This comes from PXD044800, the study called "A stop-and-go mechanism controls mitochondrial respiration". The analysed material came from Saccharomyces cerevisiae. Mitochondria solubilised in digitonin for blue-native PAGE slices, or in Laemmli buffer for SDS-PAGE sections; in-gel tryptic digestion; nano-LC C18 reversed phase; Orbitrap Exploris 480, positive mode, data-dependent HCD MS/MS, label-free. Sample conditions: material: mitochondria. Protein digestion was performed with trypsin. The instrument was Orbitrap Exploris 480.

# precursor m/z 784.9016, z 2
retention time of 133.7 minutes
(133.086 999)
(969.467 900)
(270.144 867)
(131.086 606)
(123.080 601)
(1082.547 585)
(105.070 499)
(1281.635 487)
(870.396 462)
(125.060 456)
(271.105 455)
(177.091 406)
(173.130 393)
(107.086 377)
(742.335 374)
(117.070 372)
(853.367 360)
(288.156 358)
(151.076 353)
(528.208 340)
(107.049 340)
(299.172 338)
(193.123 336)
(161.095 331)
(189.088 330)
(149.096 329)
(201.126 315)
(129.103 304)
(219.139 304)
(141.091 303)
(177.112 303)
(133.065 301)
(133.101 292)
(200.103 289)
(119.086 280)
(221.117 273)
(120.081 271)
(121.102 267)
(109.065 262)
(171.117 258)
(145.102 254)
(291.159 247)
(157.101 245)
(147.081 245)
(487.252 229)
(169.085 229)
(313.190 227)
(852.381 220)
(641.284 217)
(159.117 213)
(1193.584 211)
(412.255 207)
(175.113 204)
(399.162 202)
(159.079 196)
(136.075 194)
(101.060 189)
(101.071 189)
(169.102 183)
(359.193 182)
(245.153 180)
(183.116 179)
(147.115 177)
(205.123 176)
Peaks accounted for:
271.105 → y2 +HD
399.162 → y3 +Q
528.208 → y4 +E
641.284 → y5 +L
742.335 → y6 +T
870.396 → y7 +Q
969.467 → y8 +V
1082.547 → y9 +L
1281.635 → y11 +AQ
189.088 → b2 +ST
288.156 → b3 +V
359.193 → b4 +A
487.252 → b5 +Q
852.381 → y7-H2O
853.367 → y7-NH3
1193.584 → y10-NH3
270.144 → b3-H2O
161.095 → a2
299.172 → VAQ internal
313.190 → AQL internal
412.255 → VAQL internal
101.071 → imm Q
Putative peptide: STVAQLVQTLEQHD
Match confidence: confident, 99%
Modifications: none
Molecular formula: C66H109N19O25
Precursor mass error: +2.8 ppm
Cleavages seen: 11 of 13
Taxon: Saccharomyces cerevisiae
Neutral mass: 1567.789 Da
Specificity: one end was not made by the enzyme
Residues the ladder does not order: S1-T2, H13-D14